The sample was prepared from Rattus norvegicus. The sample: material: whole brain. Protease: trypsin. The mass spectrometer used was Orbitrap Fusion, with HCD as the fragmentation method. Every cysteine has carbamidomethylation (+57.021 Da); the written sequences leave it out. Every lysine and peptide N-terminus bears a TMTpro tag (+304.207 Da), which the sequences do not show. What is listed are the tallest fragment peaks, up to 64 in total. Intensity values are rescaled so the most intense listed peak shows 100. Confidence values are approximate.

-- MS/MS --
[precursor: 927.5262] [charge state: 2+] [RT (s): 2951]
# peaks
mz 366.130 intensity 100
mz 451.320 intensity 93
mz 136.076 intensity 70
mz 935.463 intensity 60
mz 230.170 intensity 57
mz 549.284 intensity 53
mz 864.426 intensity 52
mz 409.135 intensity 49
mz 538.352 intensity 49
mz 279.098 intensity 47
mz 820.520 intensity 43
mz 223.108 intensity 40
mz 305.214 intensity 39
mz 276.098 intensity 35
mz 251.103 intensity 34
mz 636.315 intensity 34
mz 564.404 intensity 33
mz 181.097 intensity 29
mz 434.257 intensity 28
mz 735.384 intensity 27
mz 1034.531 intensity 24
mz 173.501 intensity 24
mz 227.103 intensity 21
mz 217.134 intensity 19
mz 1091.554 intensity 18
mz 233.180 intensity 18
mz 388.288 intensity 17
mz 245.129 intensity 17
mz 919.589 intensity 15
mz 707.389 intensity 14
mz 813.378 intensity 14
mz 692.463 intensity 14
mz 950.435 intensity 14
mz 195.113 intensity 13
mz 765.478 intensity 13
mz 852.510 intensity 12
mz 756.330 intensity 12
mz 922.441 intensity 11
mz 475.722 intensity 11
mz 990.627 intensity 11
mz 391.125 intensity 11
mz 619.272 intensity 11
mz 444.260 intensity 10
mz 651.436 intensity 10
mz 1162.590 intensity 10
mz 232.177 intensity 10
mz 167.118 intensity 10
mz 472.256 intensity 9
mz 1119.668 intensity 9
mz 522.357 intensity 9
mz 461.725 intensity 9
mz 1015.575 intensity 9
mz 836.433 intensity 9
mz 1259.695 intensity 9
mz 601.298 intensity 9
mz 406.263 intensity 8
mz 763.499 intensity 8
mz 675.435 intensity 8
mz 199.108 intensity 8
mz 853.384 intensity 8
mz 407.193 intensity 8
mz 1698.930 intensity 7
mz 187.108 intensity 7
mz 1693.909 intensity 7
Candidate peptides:
1. EDSVEAVGAQLK (99%)
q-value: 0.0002
Protein match: Phosphatidylinositol 3-kinase regulatory subunit beta (Pik3r2, Q63788)
Protein's organism: Rattus norvegicus
Observed mass: 1853.038 Da
Stretches of unproven order: none
Peak assignments: y1 +K at 451.32; y2 +L at 564.40; y3 +Q at 692.46; y4 +A at 763.50; y5 +G at 820.52; y6 +V at 919.59; y7 +A at 990.63; y8 +E at 1119.67; b1 +E at 434.26; b2 +D at 549.28; b3 +S at 636.32; b4 +V at 735.38; b5 +E at 864.43; b6 +A at 935.46; b7 +V at 1034.53; b8 +G at 1091.55; b9 +A at 1162.59; y3-NH3 at 675.44; a1 at 406.26; a4 at 707.39; a5 at 836.43; cleaved tag at 305.21